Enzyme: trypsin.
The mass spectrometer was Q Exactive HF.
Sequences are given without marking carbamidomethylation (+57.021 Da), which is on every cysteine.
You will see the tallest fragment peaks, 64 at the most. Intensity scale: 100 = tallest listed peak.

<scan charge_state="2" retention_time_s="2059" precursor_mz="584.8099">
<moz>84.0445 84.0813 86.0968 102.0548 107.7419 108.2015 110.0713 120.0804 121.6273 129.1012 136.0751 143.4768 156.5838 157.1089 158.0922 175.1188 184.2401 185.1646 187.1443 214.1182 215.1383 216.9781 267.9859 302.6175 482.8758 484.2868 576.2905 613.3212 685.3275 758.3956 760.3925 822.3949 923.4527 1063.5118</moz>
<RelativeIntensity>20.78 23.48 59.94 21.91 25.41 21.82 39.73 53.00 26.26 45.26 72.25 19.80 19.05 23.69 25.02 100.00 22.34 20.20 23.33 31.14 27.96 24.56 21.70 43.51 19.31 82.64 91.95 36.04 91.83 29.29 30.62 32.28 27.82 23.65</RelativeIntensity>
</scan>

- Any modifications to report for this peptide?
  The answer is no.

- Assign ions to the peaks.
  175.12 → y1
685.33 → y5
484.29 → b4
613.32 → b5
760.39 → b6
923.45 → b7
157.11 → y1-H2O
158.09 → y1-NH3
576.29 → parent-NH3^2
84.04 → immonium E-H2O
86.10 → immonium L/I
102.05 → immonium E
120.08 → immonium F
136.08 → immonium Y

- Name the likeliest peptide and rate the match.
  RVLDEFYAR
Confidence in the match: 0.99
Close rivals: none close

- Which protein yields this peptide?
  Vacuolar proton pump subunit B (ASPBRDRAFT_412521, A0A1L9UY17), residues 471 to 479.

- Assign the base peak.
  The peak at m/z 175.1188 is the ion y1, which here means the last residue (R), charge 1+.

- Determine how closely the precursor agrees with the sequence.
  The m/z calculates to 584.8091, so the error is +1.4 ppm.

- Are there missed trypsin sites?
  No cut occurred after R1, so the count is 1.